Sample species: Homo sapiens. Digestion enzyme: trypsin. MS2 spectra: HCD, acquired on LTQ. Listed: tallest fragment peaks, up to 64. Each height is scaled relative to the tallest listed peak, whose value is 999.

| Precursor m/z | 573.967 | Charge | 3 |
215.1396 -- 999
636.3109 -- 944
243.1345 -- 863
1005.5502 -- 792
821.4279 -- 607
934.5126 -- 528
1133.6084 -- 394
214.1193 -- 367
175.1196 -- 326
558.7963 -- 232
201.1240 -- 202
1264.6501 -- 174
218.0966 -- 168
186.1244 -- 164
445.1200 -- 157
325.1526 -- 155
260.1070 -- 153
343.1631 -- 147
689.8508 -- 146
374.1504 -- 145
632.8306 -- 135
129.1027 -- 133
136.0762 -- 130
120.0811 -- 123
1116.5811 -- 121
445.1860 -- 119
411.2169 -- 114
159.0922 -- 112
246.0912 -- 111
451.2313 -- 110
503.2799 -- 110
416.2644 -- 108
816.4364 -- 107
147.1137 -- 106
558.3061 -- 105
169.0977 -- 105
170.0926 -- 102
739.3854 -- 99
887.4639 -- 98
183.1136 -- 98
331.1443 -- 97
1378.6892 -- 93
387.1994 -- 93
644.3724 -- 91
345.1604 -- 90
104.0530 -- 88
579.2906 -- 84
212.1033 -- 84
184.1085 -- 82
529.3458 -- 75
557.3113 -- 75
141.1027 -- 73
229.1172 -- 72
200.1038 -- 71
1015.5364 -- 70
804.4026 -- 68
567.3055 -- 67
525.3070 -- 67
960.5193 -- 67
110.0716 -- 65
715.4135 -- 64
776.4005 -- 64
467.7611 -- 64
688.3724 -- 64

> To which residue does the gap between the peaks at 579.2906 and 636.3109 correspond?
The difference is 57.0203, which corresponds to glycine (G), residue mass 57.0215.

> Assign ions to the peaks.
104.0530 immonium M, 120.0811 immonium F, 175.1196 y1, 186.1244 VN-CO internal, 200.1038 QA internal, 201.1240 EV-CO internal, 214.1193 VN internal, 215.1396 a2, 218.0966 NM-CO internal, 229.1172 EV internal, 243.1345 b2, 246.0912 NM internal, 260.1070 MQ internal, 325.1526 EVN-H2O internal, 331.1443 MQA internal, 343.1631 EVN internal, 345.1604 VNM internal, 374.1504 NMQ internal, 411.2169 y6^2, 445.1860 NMQA internal, 451.2313 y3, 467.7611 y7^2, 503.2799 y8^2, 558.3061 y9-H2O^2, 558.7963 y9-NH3^2, 567.3055 y9^2, 579.2906 y4, 632.8306 y10^2, 636.3109 y5, 689.8508 y11^2, 739.3854 y12^2, 804.4026 y6-NH3, 821.4279 y6, 934.5126 y7, 1005.5502 y8, 1116.5811 y9-NH3, 1133.6084 y9, 1264.6501 y10, 1378.6892 y11

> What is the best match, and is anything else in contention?
LEVNMQALK[+57.0215]GQFER [fairly confident]

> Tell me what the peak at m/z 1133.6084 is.
Identity of m/z 1133.6084: y9 - the last 9 residues (QALKGQFER), charge 1+.

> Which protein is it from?
Myosin-11 (MYH11, P35749), residues 1565 to 1578.